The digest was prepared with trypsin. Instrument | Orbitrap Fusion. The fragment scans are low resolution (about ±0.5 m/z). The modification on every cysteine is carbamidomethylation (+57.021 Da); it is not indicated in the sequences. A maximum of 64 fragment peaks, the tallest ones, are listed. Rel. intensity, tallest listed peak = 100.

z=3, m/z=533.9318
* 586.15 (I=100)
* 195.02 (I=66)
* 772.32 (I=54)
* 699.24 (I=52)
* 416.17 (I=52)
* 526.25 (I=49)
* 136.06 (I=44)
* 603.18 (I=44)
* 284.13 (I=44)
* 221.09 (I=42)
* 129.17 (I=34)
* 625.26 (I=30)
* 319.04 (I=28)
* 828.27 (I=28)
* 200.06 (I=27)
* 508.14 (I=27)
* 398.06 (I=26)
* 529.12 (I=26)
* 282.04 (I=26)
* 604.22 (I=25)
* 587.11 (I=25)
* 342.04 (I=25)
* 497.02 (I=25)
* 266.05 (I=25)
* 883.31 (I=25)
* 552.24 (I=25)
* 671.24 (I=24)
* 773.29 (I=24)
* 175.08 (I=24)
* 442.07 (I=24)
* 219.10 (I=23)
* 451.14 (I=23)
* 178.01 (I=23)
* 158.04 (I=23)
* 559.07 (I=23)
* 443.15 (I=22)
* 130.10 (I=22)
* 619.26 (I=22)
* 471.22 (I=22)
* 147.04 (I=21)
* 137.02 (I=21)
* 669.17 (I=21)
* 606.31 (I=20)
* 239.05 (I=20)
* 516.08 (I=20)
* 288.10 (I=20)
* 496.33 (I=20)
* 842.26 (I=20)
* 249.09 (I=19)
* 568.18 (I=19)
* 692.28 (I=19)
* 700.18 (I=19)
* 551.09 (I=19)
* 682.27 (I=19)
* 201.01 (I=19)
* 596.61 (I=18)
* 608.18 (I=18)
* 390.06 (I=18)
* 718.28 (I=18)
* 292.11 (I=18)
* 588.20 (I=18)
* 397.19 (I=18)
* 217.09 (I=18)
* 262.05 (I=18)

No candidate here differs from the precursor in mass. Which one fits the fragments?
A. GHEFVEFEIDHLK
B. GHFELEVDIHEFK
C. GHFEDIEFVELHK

Answer: C
Matched b and y ions per candidate: 10 for A, 5 for B and 14 for C.

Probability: 99%
Fragment assignments:
147.04  y1
284.13  y2
397.19  y3
526.25  y4
625.26  y5
772.32  y6
451.14  y7²⁺
195.02  b2
342.04  b3
471.22  b4
586.15  b5
699.24  b6
828.27  b7
266.05  y2-H2O
568.18  b5-H2O
718.28  b12-H2O²⁺
587.11  b5+i
700.18  b6+i
773.29  y6+i